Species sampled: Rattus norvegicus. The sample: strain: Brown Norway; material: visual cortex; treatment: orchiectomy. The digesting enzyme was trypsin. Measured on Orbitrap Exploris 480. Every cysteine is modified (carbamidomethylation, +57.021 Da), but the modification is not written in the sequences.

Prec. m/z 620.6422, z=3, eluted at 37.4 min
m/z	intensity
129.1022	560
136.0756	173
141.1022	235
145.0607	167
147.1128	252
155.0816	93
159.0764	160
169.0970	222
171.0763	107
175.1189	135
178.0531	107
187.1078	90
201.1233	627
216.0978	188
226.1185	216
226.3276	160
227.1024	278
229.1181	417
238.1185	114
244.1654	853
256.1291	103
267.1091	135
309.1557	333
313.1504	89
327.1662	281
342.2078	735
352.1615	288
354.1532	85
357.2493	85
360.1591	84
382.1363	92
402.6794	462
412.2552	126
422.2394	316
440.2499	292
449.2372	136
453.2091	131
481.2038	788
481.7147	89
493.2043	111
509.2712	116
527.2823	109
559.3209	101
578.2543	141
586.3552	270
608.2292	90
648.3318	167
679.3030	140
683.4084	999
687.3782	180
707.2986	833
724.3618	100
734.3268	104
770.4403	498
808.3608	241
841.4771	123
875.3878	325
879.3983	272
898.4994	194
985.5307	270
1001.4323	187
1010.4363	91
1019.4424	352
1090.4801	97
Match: TSQNTVESDKDGNLVPR
ID confidence: low, 60%
Measured neutral mass: 1858.905 Da
Ion assignments:
* 171.0763 = b2-H2O
* 175.1189 = y1
* 898.4994 = y8
* 1090.4801 = b10